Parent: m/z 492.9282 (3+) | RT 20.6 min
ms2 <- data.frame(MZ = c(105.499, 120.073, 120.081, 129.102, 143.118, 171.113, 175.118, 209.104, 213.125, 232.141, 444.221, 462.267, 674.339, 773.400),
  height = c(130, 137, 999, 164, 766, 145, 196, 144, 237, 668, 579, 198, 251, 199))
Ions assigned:
m/z 175.118: y1 +R
m/z 232.141: y2 +G
m/z 444.221: y4 +PD
m/z 674.339: b7
m/z 773.400: b8 +V
m/z 143.118: AV-CO internal
m/z 171.113: AV internal
m/z 209.104: HA internal
m/z 120.081: imm F
Candidates:
#1 VSHAHAAVFLPDGR (confidence 0.90)
Modified residues: none | Elemental formula: C66H101N21O18 | Theoretical neutral mass: 1475.7633 Da | Precursor error: -0.4 ppm | Neutral mass: 1475.763 Da | Order taken from the database: V1-A7, F9-L10, P11-D12

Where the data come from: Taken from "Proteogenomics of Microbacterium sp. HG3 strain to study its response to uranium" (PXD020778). Sampled organism(s): Microbacterium sp. Sample details: strain: HG3. Digestion protease: trypsin. The data come from Q Exactive HF.